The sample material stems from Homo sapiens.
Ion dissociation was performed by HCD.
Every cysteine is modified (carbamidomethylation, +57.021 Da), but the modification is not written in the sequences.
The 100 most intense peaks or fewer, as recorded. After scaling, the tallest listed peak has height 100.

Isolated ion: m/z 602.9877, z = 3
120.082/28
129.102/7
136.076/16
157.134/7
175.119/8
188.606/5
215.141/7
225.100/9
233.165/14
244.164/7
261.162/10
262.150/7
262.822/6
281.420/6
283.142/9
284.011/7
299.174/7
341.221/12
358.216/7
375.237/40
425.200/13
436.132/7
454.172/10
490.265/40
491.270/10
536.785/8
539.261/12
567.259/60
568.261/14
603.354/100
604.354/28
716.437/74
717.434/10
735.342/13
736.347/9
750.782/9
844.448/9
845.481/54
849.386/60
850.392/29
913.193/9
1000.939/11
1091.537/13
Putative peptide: SHNDLPANLEILDISR
Reliability: 99%
Modifications: none | Theoretical neutral mass: 1805.9272 Da | Explained intensity: 62% | Bonds covered: 11 of 15 | Taxon: Homo sapiens | Order not shown by the fragments: S1-H2, N3-D4, P6-A7
Explained peaks: 175.119 y(1); 225.100 b(2); 262.150 y(2); 283.142 int. PAN; 299.174 int. ANL; 358.216 y(3)-NH3; 375.237 y(3); 425.200 b(8)++; 454.172 b(4); 490.265 y(4); 491.270 y(4) isotope; 539.261 a(5); 567.259 b(5); 568.261 b(5) isotope; 716.437 y(6); 717.434 y(6) isotope; 735.342 b(7); 736.347 b(7) isotope; 845.481 y(7); 849.386 b(8); 850.392 b(8) isotope; 1091.537 b(10)